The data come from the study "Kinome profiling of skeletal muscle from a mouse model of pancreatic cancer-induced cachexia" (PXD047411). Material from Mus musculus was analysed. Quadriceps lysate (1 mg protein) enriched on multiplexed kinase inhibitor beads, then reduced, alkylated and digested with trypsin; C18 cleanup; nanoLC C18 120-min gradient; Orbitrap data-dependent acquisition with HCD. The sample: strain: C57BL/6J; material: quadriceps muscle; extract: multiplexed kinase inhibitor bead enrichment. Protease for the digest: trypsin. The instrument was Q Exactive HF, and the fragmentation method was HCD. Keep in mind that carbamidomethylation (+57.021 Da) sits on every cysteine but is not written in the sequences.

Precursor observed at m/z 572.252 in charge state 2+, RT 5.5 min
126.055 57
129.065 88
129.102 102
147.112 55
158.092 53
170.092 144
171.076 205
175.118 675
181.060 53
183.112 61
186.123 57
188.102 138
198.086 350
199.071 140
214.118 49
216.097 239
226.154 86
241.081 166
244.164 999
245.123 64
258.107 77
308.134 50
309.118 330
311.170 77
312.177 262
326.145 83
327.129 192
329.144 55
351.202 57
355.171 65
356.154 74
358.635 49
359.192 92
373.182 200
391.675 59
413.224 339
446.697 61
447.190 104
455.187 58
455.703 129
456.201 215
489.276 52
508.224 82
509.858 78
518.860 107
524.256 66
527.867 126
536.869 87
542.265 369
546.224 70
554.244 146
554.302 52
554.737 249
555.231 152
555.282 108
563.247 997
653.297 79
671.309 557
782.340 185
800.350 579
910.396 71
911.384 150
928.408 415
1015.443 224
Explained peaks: 158.092 (y1-NH3); 175.118 (y1); 188.102 (a2); 198.086 (b2-H2O); 199.071 (b2-NH3); 216.097 (b2); 258.107 (QE internal); 312.177 (y2); 326.145 (b3-H2O); 327.129 (b3-NH3); 391.675 (y6-H2O^2); 413.224 (y3); 455.187 (b4-H2O); 455.703 (y7-H2O^2); 508.224 (y8^2); 524.256 (y4-H2O); 542.265 (y4); 563.247 (prec-H2O^2); 653.297 (y5-H2O); 671.309 (y5); 782.340 (y6-H2O); 800.350 (y6); 910.396 (y7-H2O); 911.384 (y7-NH3); 928.408 (y7); 1015.443 (y8)
Potential peptides:
1. QSQEEETHR - 99%
Mods: none; Calculated mass: 1142.4952 Da; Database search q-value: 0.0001; Source protein: Titin (Ttn, A2ASS6); Species: Mus musculus; Stretches of unproven order: none